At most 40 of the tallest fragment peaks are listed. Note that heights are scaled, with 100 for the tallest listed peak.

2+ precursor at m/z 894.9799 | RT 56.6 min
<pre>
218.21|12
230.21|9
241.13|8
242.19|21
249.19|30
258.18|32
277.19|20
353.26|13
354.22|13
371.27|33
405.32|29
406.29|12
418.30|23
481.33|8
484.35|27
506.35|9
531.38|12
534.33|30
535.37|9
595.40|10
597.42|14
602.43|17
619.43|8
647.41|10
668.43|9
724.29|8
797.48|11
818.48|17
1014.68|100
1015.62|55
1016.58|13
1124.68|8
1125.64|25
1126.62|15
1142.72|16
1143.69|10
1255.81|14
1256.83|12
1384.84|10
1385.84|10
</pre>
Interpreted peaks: 218.21 = y2 | 418.30 = y4 | 531.38 = y5 | 602.43 = y6 | 818.48 = y8 | 1014.68 = y10 | 1142.72 = y11 | 1255.81 = y12 | 1384.84 = y13 | 277.19 = b2 | 405.32 = b3 | 534.33 = b4 | 647.41 = b5 | 1124.68 = y11-H2O | 1125.64 = y11-NH3 | 249.19 = a2 | 506.35 = a4 | 619.43 = a5 | 535.37 = b4 M+1 | 1015.62 = y10 M+1 | 1126.62 = y11-NH3 M+1 | 1143.69 = y11 M+1 | 1256.83 = y12 M+1 | 1385.84 = y13 M+1
Ranked matches:
  YLQELQPVSEAIAEAK 99%
Modifications: none; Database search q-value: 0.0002; Source protein: Nuclear segregation protein (Tb10.61.2670, Q388I7); Species: Trypanosoma brucei

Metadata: This one is from Trypanosoma brucei. Sample details: strain: procyclic form 29-13; material: mitochondrial extract; extract: streptavidin pulldown of biotinylated proteins; genotype: RESC8-TurboID, RESC14 RNAi. Digestion of the proteins employed trypsin. The peptide ions were fragmented by HCD; the mass spectrometer was Orbitrap Fusion Lumos. Low-resolution MS/MS; allow 0.5 m/z on fragment masses.